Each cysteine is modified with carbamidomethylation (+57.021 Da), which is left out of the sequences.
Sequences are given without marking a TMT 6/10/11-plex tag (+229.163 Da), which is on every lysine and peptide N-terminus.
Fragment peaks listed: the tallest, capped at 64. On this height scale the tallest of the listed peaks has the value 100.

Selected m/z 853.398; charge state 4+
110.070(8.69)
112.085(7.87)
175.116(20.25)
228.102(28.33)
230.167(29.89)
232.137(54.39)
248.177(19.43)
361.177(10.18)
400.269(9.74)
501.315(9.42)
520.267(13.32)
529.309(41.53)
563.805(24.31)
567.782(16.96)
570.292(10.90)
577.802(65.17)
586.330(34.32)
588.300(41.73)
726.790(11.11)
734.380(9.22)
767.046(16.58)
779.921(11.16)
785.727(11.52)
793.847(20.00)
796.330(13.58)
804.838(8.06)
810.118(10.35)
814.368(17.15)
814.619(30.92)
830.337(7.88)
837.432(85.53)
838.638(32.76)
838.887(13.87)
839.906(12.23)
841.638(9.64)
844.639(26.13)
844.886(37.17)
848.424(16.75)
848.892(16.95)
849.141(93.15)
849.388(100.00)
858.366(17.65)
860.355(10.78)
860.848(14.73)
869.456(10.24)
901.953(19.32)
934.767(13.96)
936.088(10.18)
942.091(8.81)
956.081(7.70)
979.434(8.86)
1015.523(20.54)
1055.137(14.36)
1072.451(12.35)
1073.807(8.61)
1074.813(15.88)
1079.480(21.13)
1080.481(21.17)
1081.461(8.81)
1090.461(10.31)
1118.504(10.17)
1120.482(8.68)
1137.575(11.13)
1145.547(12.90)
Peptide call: GLEGPWERPPPLDEPQRDGNSEDQVEGR + a sodium ion in place of a proton (+21.982 Da) (site open) - probable, 90%
Protein match: Protein phosphatase 1 regulatory subunit 1B (Ppp1r1b, Q60829); Location: 151-178; Species: Mus musculus
Identified fragments: precursor-NH3++++ isotope 849.388, precursor-NH3++++ 849.141, b8++ 577.802, y2 232.137, y5 588.300, b3 529.309, b4 586.330, cleaved tag 230.167, b27+++ 1079.480, y1 175.116, y14++ 793.847, y15++ 858.366, precursor-H2O++++ 848.892, b13++ 848.424, y10-H2O 1072.451, b13-NH3++ 839.906, b12++ 779.921, b8-NH3 1137.575, y5-H2O 570.292, y10 1090.461, b6 869.456, y3 361.177, b2 400.269, a3 501.315, y20-NH3++ 1120.482, immonium R-NH3 112.085

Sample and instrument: Sample origin: Mus musculus. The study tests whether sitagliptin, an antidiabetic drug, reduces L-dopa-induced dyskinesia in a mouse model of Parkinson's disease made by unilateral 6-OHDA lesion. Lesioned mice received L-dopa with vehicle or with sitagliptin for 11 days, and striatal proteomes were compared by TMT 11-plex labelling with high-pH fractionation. Proteins were digested with trypsin. Instrument = Orbitrap Exploris 240; fragmentation = HCD.